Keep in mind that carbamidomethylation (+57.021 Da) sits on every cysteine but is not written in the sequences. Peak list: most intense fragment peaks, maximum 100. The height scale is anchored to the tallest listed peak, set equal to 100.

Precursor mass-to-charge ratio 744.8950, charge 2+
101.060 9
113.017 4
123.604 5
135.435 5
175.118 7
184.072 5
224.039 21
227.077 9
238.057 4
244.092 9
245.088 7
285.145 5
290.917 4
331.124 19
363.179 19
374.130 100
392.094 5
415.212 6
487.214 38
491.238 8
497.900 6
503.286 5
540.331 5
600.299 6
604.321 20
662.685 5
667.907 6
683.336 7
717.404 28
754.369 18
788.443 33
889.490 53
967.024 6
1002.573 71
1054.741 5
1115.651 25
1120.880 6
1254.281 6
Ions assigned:
374.130: b3
1002.573: y9
889.490: y8
487.214: b4
788.443: y7
717.404: y6
1115.651: y10
604.321: y5
363.179: y3
754.369: b7-H2O
227.077: b2-H2O
244.092: int. NE
491.238: y4
245.088: b2
175.118: y1
683.336: b6-H2O
600.299: b5
Peptide: [+43.0058]-SNEILTAIIQGMR
Assignment confidence: 99%
PTMs: carbamylation on the N-terminus; Monoisotopic mass: 1487.7766 Da; Error: -0.8 ppm; Cleavages seen: 10 of 12; Protein: Importin subunit beta-1 (KPNB1, Q14974); Residues: 170-182; Protein's organism: Homo sapiens; Neutral mass: 1487.775 Da; Order not fixed by the main ion series: S1-N2, G11-M12

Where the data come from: In terms of species, the sample is from Homo sapiens. Recorded for this sample: material: cells; strain: 143B.TK- and its rho0 derivative (mixed); method: SILAC labelling, Q Exactive; silac mix: rho0 cells versus parental 143B.TK- cells. Proteins were subjected to digestion with trypsin. Fragmentation used: HCD.